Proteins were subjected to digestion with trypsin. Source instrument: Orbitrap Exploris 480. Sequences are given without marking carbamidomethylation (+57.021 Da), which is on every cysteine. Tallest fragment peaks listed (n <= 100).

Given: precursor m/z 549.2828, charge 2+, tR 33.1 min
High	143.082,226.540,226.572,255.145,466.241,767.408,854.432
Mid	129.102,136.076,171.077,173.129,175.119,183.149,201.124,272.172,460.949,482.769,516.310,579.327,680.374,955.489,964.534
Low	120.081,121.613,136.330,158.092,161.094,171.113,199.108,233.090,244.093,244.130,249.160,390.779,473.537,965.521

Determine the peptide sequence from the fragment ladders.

The precursor ion (m/z 549.2828, charge 2+) has a neutral mass of 1096.551 Da.

y series, read from the C-terminus, beginning at water plus a proton (19.018):
y1 175.119: +156.101 = R
y ion 466.241: +291.122 = a gap that may be Q + Y (this step gives no order)
y ion 579.327: +113.086 = L/I
y ion 680.374: +101.047 = T
y ion 767.408: +87.034 = S
y ion 854.432: +87.024 = S
y ion 955.489: +101.057 = T
Spacing between the final y ion and MH+: 142.07 = possibly A + A

b series | from N-terminus | start H+ (1.007):
b2 143.082: +142.075 = possibly A + A
b3 244.130: +101.048 = T

Together the steps give <gap 142.075>TSSTL<gap 291.122>R, with each open stretch written as its mass. Each L may be isoleucine.

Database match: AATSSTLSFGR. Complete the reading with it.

142.075 = AA (calculated 142.074)
291.122 = SFG (calculated 291.122)
Total: 1096.551 Da calculated, 1096.551 Da from the precursor.

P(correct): 0.99
Identified fragments: 120.081 imm F, 143.082 b2, 158.092 y1-NH3, 175.119 y1, 244.130 b3, 466.241 y4, 579.327 y5, 680.374 y6, 767.408 y7, 854.432 y8, 955.489 y9